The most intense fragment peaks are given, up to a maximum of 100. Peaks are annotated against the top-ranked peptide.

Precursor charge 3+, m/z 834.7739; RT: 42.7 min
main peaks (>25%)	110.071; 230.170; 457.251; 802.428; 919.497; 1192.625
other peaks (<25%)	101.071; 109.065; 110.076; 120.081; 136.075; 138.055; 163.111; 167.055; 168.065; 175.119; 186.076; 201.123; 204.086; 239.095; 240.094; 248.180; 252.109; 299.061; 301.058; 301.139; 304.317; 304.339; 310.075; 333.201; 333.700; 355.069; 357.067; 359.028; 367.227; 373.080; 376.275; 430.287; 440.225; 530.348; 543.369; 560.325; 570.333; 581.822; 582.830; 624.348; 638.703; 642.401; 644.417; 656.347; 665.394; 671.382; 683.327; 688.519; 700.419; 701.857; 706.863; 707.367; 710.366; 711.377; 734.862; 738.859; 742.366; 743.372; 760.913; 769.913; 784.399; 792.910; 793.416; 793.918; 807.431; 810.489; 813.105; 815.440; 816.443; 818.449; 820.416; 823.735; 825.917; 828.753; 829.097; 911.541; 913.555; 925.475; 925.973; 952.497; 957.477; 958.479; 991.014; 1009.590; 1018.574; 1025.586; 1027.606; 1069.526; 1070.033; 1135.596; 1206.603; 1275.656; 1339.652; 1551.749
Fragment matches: [(175.119, "y_1"), (457.251, "y_4"), (570.333, "y_5"), (671.382, "y_6"), (818.449, "y_7"), (919.497, "y_8"), (1018.574, "y_9"), (430.287, "b_2"), (543.369, "b_3"), (644.417, "b_4"), (913.555, "b_7"), (1027.606, "b_8"), (582.830, "b_9++"), (656.347, "b_10++"), (742.366, "b_12++"), (440.225, "y_4-NH3"), (1009.590, "b_8-H2O"), (957.477, "b_16-H2O++"), (813.105, "precursor-CH4SO+++"), (828.753, "precursor-NH3+++"), (110.071, "imm H"), (120.081, "imm F"), (230.170, "intact tag")]
Likeliest peptide: [+229.1629]-TVLTPATNHM[+15.9949]GN[+0.9840]VTFTIPANR isolated at M+1
Confidence: 85%
Calculated mass: 2500.2947 Da | Share of listed intensity explained: 39% | From protein: Complement C3 (C3, P01024) | Organism: Homo sapiens

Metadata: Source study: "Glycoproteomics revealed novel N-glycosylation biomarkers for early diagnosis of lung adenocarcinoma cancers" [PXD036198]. The sample was prepared from Homo sapiens. The study asked whether plasma protein N-glycosylation sites can serve as biomarkers for early diagnosis of lung adenocarcinoma. Plasma from stage I lung adenocarcinoma patients and healthy controls was TMT-labelled, enriched for N-glycopeptides and analysed by LC-MS/MS. Only a few fraction runs of one multiplexed set are deposited here. Recorded for this sample: material: blood plasma; extract: HILIC-enriched N-glycopeptides, deglycosylated with PNGase F; mixed groups: stage I lung adenocarcinoma and healthy controls. Enzymatic digestion was performed using trypsin. Setup: Q Exactive HF, HCD.